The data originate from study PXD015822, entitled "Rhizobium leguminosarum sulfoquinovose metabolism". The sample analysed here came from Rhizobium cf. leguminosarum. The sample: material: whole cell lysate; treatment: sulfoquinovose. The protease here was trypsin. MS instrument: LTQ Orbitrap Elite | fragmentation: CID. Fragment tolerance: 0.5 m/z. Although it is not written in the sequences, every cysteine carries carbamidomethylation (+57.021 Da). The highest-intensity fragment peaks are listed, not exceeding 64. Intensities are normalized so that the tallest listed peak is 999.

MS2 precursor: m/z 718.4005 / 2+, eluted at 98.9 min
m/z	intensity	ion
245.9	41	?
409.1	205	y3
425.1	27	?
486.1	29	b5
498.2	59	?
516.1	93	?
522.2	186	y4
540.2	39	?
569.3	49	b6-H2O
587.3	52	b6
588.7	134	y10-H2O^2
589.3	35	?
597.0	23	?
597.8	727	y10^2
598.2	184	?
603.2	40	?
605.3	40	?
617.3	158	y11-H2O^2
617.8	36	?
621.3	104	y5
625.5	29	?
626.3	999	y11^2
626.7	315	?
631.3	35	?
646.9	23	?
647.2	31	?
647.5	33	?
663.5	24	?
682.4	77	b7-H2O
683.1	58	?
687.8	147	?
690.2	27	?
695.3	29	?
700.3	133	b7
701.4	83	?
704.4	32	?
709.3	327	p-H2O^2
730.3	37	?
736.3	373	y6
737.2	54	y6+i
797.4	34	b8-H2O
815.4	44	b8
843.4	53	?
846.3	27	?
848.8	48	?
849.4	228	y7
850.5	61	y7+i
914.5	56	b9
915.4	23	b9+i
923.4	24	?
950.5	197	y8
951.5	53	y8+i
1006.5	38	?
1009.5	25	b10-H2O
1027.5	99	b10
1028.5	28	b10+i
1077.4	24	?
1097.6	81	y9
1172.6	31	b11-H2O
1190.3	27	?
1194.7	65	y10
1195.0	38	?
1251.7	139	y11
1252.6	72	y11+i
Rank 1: ALGPFTLDVLYAR
Est. probability: 0.99
Theoretical neutral mass: 1434.7871 Da | Precursor error: -0.5 ppm | Neutral mass: 1434.786 Da | Order taken from the database: A1-L2, Y11-R13